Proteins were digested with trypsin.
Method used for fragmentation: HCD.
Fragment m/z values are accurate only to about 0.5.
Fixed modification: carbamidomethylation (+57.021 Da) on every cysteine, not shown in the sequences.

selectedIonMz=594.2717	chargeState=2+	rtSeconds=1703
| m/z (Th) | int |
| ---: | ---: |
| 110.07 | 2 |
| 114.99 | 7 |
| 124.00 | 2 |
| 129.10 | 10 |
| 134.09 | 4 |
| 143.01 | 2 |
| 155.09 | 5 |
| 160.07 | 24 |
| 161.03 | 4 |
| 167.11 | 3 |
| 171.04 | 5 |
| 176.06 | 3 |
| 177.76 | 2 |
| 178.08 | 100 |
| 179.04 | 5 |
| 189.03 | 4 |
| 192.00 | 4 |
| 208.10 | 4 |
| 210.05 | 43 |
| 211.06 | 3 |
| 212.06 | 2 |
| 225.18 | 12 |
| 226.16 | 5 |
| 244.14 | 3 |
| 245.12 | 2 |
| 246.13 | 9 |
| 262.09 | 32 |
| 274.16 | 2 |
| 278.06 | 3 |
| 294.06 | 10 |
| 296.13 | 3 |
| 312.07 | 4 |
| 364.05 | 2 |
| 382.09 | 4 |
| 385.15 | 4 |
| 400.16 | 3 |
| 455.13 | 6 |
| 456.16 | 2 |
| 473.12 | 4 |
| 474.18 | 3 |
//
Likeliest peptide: SHCIAEIDKD
Conf.: 40%
Peak labels: y1 at 134.09 | y2 at 262.09 | b2 at 225.18 | b3 at 385.15 | y2-H2O at 244.14 | immonium H at 110.07